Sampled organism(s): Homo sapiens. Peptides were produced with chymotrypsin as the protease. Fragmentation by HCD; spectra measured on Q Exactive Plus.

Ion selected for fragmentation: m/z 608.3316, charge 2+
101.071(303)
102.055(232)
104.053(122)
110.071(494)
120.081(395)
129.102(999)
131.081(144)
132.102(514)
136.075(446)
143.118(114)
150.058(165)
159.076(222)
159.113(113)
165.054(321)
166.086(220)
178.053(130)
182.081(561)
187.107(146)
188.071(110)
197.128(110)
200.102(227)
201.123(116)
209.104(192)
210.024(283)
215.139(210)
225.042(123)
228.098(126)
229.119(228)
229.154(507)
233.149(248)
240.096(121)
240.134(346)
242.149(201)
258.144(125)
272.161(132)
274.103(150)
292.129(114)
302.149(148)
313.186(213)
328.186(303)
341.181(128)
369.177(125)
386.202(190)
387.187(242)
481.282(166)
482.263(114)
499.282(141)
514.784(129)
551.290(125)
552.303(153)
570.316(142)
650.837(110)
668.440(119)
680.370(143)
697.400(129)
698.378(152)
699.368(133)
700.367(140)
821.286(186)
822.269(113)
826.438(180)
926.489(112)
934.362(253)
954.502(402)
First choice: EKQLAQIDGTL
Match confidence: 99%
Mods: none
Backbone bonds with an ion: 8 of 10
Observed mass: 1214.649 Da
Order not fixed by the main ion series: E1-K2, I7-D8
Matched peaks: 101.071 (Imm-Q); 102.055 (a1); 132.102 (y1); 215.139 (y2-H2O); 233.149 (y2); 240.134 (b2-H2O); 258.144 (b2); 272.161 (y3-H2O); 274.103 (internal DGT); 313.186 (internal QLA); 341.181 (b6-NH3^2); 369.177 (b3-NH3); 386.202 (b3); 387.187 (y4-H2O); 481.282 (b4-H2O); 482.263 (b4-NH3); 499.282 (b4); 552.303 (b5-H2O); 570.316 (b5); 680.370 (b6-H2O); 698.378 (b6); 699.368 (y7-H2O); 926.489 (b8)